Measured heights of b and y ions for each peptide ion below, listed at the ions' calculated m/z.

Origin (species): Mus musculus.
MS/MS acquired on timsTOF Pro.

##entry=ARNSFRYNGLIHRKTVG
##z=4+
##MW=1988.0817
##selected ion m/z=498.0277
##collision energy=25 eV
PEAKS
715.376=1000 "b12++"
366.699=953 "b6++"
590.305=514 "b10++"
349.209=466 "y6++"
533.763=446 "b9++"
560.352=446 "y5"
697.410=351 "y6"
342.188=344 "b3"
810.494=284 "y7"
429.220=270 "b4"
1066.518=236 "b9"
576.289=176 "b5"
646.847=155 "b11++"
448.230=61 "b7++"

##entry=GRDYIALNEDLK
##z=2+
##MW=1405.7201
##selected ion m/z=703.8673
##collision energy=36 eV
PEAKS
789.425=1000 "b7"
676.341=993 "b6"
605.304=792 "b5"
375.224=597 "y3"
618.309=576 "y5"
492.220=465 "b4"
329.157=382 "b3"
504.266=306 "y4"
802.430=278 "y7"
903.468=257 "b8"
915.515=257 "y8"
731.393=243 "y6"
1032.511=229 "b9"
1078.578=153 "y9"

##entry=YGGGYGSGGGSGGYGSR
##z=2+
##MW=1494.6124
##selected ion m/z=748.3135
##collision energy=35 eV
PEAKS
998.429=1000 "y12"
854.375=688 "y10"
596.279=613 "y6"
941.407=582 "y11"
335.135=551 "b4"
642.252=488 "b7"
683.311=395 "y7"
740.332=328 "y8"
498.198=305 "b5"
699.273=266 "b8"
539.257=254 "y5"
797.354=254 "y9"
1014.391=215 "b13"
482.236=207 "y4"
900.348=199 "b11"
319.172=141 "y3"
957.370=137 "b12"
756.295=133 "b9"
813.316=133 "b10"
555.220=74 "b6"

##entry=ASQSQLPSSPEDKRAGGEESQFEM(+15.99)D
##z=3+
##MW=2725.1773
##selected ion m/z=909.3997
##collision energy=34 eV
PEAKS
1056.445=1000 "y19++"
615.310=667 "b6"
799.394=495 "b8"
772.282=424 "y6"
374.167=384 "b4"
557.191=333 "y4"
901.324=232 "y7"

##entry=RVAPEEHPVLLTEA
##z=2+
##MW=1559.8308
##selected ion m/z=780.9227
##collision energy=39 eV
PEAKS
327.214=1000 "b3"
682.352=973 "b6"
819.411=808 "b7"
742.435=699 "y7"
320.145=671 "y3"
553.309=534 "b5"
1008.536=493 "y9"
916.464=479 "b8"
546.313=411 "y5"
1015.532=397 "b9"

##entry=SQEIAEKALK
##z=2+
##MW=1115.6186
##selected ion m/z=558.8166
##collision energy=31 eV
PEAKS
659.409=1000 "y6"
901.535=894 "y8"
345.140=809 "b3"
772.493=691 "y7"
588.372=596 "y5"
459.329=521 "y4"
970.520=245 "b9"
786.399=117 "b7"

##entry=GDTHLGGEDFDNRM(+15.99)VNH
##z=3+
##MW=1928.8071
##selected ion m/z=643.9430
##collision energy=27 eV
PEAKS
524.735=1000 "y8++"
760.333=988 "y13++"
828.863=927 "y14++"
524.246=902 "b5"
703.791=902 "y12++"
887.876=890 "b16++"
393.687=878 "y6++"
411.162=817 "b4"
638.289=817 "b7"
767.332=756 "b8"
1048.463=756 "y8"
675.281=720 "y11++"
581.268=695 "b6"
901.394=524 "y7"
384.170=281 "b8++"
707.803=281 "b13++"
882.359=110 "b9"

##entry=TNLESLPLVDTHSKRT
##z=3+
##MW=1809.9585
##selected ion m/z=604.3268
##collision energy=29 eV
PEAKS
577.320=1000 "y10++"
677.378=982 "y12++"
798.441=723 "y14++"
365.204=706 "y6++"
633.862=438 "y11++"
844.427=411 "y7"
741.899=393 "y13++"
628.353=384 "y5"
868.477=375 "b8"
855.463=357 "y15++"
943.496=330 "y8"

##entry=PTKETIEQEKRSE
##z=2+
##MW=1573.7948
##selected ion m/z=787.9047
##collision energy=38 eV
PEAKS
391.194=1000 "y3"
905.432=994 "y7"
519.289=833 "y4"
776.390=817 "y6"
456.245=773 "b4"
1018.516=711 "y8"
799.420=568 "b7"
670.377=460 "b6"
927.478=370 "b8"
1056.521=320 "b9"
327.203=314 "b3"
648.331=280 "y5"
557.293=239 "b5"

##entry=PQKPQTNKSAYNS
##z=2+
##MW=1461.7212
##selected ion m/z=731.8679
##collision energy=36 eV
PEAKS
541.225=1000 "y5"
680.373=851 "b6"
794.416=670 "b7"
783.363=649 "y7"
579.325=532 "b5"
669.320=532 "y6"
354.214=458 "b3"
884.411=330 "y8"
922.510=223 "b8"
1009.543=96 "b9"

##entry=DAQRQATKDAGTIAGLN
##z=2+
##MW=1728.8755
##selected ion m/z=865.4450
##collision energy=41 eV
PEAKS
899.469=1000 "b8"
670.327=968 "b6"
645.357=791 "y7"
374.203=709 "y4"
471.231=661 "b4"
599.290=548 "b5"
1060.563=548 "y11"
716.394=452 "y8"
771.374=339 "b7"
487.287=323 "y5"

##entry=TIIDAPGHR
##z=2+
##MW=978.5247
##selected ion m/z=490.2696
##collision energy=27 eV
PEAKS
652.316=1000 "y6"
765.400=938 "y7"
537.289=880 "y5"
369.199=365 "y3"
312.178=260 "y2"
466.252=245 "y4"
514.287=229 "b5"
878.484=224 "y8"
443.250=125 "b4"

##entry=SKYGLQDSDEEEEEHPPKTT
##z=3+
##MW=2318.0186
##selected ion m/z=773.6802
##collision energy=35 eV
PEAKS
809.415=1000 "y7"
970.921=876 "y17++"
534.254=864 "y9++"
888.863=839 "b15++"
1049.964=716 "b18++"
626.770=704 "b11++"
1052.453=691 "y18++"
549.303=679 "b5"
885.869=679 "y15++"
379.198=568 "b3"
543.314=531 "y5"
1100.487=333 "b19++"
663.296=321 "y11++"
994.448=296 "b9"
1067.500=296 "y9"
680.373=111 "y6"

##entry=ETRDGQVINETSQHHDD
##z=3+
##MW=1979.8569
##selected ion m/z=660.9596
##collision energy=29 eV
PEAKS
786.374=1000 "b7"
687.306=648 "b6"
571.775=431 "b10++"
1082.413=431 "y9"
507.254=421 "b9++"
326.128=416 "y5++"
1013.501=386 "b9"
899.458=376 "b8"
344.156=346 "b6++"
622.299=342 "b11++"
484.689=337 "y8++"
738.280=327 "y6"
393.691=322 "b7++"
647.787=307 "y11++"
665.815=302 "b12++"
839.328=302 "y7"
523.190=297 "y4"
598.252=292 "y10++"
541.710=277 "y9++"
386.131=267 "y3"
502.226=262 "b4"
651.248=243 "y5"
968.370=213 "y8"
559.247=208 "b5"
450.233=193 "b8++"
798.374=124 "b14++"